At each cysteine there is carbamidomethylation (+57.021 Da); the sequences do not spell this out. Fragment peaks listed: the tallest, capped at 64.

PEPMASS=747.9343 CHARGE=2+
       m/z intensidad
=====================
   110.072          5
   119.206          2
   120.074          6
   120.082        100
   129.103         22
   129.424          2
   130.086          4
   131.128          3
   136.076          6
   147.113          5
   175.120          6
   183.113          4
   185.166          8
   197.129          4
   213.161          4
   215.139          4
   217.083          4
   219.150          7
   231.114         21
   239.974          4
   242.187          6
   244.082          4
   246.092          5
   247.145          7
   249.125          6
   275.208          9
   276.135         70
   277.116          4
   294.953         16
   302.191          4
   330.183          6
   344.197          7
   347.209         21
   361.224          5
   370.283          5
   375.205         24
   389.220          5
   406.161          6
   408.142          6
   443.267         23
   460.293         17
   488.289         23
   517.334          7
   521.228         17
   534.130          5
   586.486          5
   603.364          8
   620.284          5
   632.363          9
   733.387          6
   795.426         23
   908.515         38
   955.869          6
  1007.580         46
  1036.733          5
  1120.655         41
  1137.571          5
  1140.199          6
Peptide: GAFVLVLYDELKK
How sure: about even, 50%
Competing matches: GAFVLVLYDEIKK - about even, 50%
Labelled peaks (first sequence): 120.082 [imm. F]; 129.103 [y1-H2O]; 130.086 [y1-NH3]; 136.076 [imm. Y]; 147.113 [y1]; 185.166 [internal-VL-CO]; 213.161 [internal-VL]; 219.150 [internal-FV-CO]; 242.187 [internal-LK]; 247.145 [internal-FV]; 275.208 [y2]; 276.135 [b3]; 347.209 [a4]; 370.283 [y3-H2O]; 375.205 [b4]; 408.142 [internal-YDE]; 460.293 [a5]; 488.289 [b5]; 517.334 [y4]; 521.228 [internal-LYDE]; 632.363 [y5]; 795.426 [y6]; 908.515 [y7]; 1007.580 [y8]; 1120.655 [y9]

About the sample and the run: organism=Homo sapiens. Fragmentation by HCD.